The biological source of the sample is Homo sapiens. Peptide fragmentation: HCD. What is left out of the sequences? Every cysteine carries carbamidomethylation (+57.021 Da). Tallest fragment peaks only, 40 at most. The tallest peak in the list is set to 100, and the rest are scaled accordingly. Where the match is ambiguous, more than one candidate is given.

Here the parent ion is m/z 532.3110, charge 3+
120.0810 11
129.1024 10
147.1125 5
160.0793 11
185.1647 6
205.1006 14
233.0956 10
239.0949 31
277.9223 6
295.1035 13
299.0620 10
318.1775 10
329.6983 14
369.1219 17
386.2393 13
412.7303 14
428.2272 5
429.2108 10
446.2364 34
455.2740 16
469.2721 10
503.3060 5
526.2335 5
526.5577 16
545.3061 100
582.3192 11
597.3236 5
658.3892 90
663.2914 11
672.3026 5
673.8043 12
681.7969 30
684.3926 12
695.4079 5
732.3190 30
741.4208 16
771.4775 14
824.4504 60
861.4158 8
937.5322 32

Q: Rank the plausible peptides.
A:
* LNKPIEEIIVQNGK | very strong

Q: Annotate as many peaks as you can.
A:
| m/z | ion |
|---|---|
| 545.31 | y5 |
| 658.39 | y6 |
| 824.45 | b7 |
| 446.24 | y4 |
| 937.53 | b8 |
| 741.42 | y13++ |
| 329.70 | y6++ |
| 771.48 | y7 |
| 412.73 | b7++ |
| 386.24 | y7++ |
| 684.39 | y12++ |
| 318.18 | y3 |
| 429.21 | y4-NH3 |
| 469.27 | b8++ |
| 129.10 | y1-H2O |
| 695.41 | b6 |
| 428.23 | y4-H2O |
| 147.11 | y1 |

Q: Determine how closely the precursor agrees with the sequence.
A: Expected m/z 532.3103; deviation +1.4 ppm.

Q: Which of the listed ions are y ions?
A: y1, y3, y4, y5, y6, y7, y12 and y13.

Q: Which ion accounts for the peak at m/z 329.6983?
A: Ion: y6++. m/z: 329.6983. Corresponds to the last 6 residues (IVQNGK), charge 2+.